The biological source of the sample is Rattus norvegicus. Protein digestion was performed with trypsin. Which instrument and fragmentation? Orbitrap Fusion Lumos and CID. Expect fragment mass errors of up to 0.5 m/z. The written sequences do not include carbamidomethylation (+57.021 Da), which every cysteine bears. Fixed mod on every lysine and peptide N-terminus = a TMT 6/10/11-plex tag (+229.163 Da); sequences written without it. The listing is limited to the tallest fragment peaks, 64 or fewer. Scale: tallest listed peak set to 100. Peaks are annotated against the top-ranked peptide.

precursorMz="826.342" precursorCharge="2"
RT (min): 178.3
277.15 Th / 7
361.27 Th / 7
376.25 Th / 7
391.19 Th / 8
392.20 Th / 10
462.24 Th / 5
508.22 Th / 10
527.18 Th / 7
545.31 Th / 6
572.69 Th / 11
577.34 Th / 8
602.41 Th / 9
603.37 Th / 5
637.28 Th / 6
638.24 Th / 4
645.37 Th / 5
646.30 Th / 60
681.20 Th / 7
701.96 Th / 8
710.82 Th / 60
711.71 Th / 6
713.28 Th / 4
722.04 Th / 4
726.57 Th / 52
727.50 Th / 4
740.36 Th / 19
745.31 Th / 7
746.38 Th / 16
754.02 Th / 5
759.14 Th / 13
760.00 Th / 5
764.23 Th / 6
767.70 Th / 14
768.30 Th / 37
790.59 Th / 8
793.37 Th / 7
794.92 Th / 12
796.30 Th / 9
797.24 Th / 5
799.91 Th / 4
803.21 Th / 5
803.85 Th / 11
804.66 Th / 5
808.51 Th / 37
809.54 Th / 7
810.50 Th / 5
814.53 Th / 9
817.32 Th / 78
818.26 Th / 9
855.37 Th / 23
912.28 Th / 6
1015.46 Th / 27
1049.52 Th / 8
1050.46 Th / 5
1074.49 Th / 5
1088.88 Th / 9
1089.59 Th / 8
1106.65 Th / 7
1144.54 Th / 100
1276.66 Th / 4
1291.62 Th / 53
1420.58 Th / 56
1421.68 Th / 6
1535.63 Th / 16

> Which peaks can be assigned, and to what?
b2+ 462.24; y4+ 508.22; b3+ 577.34; y5+ 637.28; b4+ 740.36; p-H2O++ 817.32; b5+ 855.37; y7+ 912.28; b6+ 1015.46; b7+ 1144.54; y10+ or b8+ 1291.62; b9+ 1420.58; b9+ M+1 1421.68

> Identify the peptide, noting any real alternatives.
MTDYDCEFENV [very strong]